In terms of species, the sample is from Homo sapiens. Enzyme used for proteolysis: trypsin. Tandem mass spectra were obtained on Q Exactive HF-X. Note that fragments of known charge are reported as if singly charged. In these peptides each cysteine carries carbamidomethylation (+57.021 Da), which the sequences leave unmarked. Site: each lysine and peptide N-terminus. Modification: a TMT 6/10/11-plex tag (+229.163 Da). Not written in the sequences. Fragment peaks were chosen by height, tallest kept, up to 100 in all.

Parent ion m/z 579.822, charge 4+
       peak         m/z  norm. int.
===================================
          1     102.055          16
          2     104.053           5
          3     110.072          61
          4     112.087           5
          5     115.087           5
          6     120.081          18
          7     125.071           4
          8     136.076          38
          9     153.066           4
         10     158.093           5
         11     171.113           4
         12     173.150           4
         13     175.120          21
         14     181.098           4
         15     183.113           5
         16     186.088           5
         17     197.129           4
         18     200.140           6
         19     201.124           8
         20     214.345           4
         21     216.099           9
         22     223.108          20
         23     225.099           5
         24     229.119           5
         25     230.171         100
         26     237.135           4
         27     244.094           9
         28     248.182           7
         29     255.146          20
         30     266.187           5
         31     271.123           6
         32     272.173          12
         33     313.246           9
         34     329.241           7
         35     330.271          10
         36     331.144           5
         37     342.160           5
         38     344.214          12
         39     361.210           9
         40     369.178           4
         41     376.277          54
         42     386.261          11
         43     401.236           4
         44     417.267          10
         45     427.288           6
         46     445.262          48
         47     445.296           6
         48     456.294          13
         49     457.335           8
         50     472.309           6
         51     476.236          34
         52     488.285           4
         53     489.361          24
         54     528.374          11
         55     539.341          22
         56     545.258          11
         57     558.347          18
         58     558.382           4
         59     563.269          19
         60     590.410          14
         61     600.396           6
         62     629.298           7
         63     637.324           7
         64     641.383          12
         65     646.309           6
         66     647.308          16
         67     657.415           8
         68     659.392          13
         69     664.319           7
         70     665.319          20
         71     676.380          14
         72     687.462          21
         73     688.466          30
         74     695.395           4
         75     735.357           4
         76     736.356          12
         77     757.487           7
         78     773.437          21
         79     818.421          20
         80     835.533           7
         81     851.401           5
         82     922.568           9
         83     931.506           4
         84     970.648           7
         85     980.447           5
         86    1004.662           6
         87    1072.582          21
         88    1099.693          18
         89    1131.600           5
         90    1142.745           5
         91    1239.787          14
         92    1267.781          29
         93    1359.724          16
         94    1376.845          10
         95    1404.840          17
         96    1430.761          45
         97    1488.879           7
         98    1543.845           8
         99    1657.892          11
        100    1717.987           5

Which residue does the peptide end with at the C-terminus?
Arginine, i.e. R.

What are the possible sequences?
NTLTNIAMRPGLEGYALPR, 99%

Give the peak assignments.
| m/z | ion |
|---|---|
| 102.055 | Imm-E |
| 104.053 | Imm-M |
| 112.087 | Imm-R-NH3 |
| 136.076 | Imm-Y |
| 158.093 | y1-NH3 |
| 175.120 | y1 |
| 230.171 | cleaved tag |
| 255.146 | y2-NH3 |
| 272.173 | y2 |
| 344.214 | b1 |
| 417.267 | a2 |
| 445.262 | b2 |
| 456.294 | y4 |
| 558.347 | b3 |
| 641.383 | b4-H2O |
| 659.392 | b4 |
| 676.380 | y6 |
| 773.437 | b5 |
| 1072.582 | y10 |
| 1359.724 | y12 |
| 1430.761 | y13 |
| 1543.845 | y14 |
| 1657.892 | y15 |

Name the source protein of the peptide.
DNA replication licensing factor MCM5 (MCM5, P33992), residues 177 to 195.

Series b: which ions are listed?
b1, b2, b3, b4 and b5.

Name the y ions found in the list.
y1, y2, y4, y6, y10, y12, y13, y14 and y15.